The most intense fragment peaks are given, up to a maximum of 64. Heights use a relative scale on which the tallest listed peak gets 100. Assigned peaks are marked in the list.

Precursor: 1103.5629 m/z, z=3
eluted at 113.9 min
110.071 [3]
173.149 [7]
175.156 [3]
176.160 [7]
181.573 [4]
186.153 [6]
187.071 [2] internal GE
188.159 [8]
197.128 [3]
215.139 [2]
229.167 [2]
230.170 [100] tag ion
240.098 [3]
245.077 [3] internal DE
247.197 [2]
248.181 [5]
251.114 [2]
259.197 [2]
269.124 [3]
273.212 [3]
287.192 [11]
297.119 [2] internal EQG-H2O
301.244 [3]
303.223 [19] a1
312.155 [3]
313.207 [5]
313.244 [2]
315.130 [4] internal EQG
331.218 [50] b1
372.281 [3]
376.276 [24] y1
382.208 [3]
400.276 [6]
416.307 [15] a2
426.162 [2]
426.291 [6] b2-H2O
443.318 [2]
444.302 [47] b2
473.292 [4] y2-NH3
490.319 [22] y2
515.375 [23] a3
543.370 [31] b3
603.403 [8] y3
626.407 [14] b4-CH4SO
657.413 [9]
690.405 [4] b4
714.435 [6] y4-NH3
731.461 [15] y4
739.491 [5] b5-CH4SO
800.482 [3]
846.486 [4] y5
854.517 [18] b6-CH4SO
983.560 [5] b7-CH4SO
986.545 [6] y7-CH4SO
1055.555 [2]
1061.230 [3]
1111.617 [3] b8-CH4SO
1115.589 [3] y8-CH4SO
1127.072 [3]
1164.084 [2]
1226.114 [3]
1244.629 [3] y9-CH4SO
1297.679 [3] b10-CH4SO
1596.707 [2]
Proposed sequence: [TMT6plex]-TLVM[Oxidation]LDEQGEQLERIEEGM[Oxidation]DQINK[TMT6plex], 0.90
Mods: a TMT 6/10/11-plex tag on the N-terminus, oxidation on M4, oxidation on M19 and a TMT 6/10/11-plex tag on K24
Elemental formula: C133[13C]8H236N34[15N]2O50S2
Monoisotopic mass: 3307.6682 Da
Mass error: -0.4 ppm
Explained intensity: 77%
Bond coverage: 9 of 23
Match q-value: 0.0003
Measured neutral mass: 3307.667 Da
Residues whose order the peaks leave open: L5-M19

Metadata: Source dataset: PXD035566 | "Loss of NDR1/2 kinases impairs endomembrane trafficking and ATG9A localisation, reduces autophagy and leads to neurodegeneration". The biological source of the sample is Mus musculus. Enzyme: trypsin. These are HCD spectra acquired on Orbitrap Eclipse.